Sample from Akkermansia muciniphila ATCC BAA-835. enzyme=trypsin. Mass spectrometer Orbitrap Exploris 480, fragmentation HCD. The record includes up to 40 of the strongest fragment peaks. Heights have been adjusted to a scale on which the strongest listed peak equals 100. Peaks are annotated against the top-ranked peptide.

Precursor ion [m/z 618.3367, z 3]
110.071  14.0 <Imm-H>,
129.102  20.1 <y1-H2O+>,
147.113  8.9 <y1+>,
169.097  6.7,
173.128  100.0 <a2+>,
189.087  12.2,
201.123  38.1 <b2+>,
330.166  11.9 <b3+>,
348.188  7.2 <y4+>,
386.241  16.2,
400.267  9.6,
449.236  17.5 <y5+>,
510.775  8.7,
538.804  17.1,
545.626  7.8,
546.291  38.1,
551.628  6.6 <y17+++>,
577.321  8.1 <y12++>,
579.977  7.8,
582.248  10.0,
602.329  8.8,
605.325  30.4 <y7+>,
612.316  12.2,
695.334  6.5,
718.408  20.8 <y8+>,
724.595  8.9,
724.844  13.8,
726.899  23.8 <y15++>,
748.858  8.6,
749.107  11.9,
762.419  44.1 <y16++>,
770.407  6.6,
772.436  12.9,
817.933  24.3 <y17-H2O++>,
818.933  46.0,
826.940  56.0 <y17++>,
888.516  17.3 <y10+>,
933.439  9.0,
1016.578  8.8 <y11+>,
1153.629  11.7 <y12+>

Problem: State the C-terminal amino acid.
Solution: K, lysine.

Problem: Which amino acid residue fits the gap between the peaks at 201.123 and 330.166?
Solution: That is a gap of 129.043, so it matches glutamate (E) (residue mass 129.043).

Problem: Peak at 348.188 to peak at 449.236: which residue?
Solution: The separation is 101.048, consistent with threonine (T) at residue mass 101.048.

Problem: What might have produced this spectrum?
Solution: SLEAGNKHQGLLGVTGSGK
Confidence: 99%